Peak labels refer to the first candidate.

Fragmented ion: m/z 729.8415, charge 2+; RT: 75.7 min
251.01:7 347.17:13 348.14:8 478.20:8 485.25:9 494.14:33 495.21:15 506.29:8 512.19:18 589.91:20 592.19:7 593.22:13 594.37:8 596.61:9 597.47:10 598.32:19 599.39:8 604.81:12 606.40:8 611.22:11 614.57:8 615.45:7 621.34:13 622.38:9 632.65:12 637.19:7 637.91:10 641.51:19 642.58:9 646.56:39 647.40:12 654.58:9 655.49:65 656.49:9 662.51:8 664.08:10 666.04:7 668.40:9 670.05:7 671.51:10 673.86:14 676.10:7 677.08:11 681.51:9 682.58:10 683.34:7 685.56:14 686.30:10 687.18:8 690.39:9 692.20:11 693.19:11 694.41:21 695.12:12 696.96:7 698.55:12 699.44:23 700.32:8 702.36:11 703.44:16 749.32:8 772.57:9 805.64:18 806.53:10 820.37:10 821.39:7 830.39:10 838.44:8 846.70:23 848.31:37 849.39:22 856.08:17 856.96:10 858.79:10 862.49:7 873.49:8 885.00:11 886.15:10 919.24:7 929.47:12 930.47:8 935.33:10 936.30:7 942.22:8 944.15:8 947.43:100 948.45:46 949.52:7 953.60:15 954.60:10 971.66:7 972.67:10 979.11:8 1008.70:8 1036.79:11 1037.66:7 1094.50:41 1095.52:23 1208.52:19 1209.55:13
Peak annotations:
* 947.43 = b8
* 655.49 = b11^2
* 948.45 = b8+i
* 1094.50 = b9
* 848.31 = b7
* 494.14 = y4-H2O
* 1095.52 = b9+i
* 849.39 = b7+i
* 1208.52 = b10
* 512.19 = y4
* 953.60 = y8
* 593.22 = a5 or y5-H2O
* 621.34 = b5
* 1209.55 = b10+i
* 929.47 = b8-H2O
* 611.22 = y5
* 820.37 = y7-H2O or a7
* 954.60 = y8+i
* 830.39 = b7-H2O
* 506.29 = b4
* 478.20 = a4
* 749.32 = b6
* 838.44 = y7
* 251.01 = y2
Peptide candidates:
1. FDGWDKVVFNTM - 0.99
Formula: C68H95N15O19S
Precursor mass error: +2.4 ppm
Cleavages seen: 8 of 11
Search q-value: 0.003
Measured neutral mass: 1457.668 Da
Termini: one end was not made by the enzyme

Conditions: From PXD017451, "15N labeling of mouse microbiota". The sample: organism: Mus musculus gut microbiota; material: stool; treatment: 15N-labelled diet; mixture: labelled sample plus unlabelled day 0 reference. enzyme=trypsin. Setup: LTQ Orbitrap Elite, CID. Expect fragment mass errors of up to 0.5 m/z.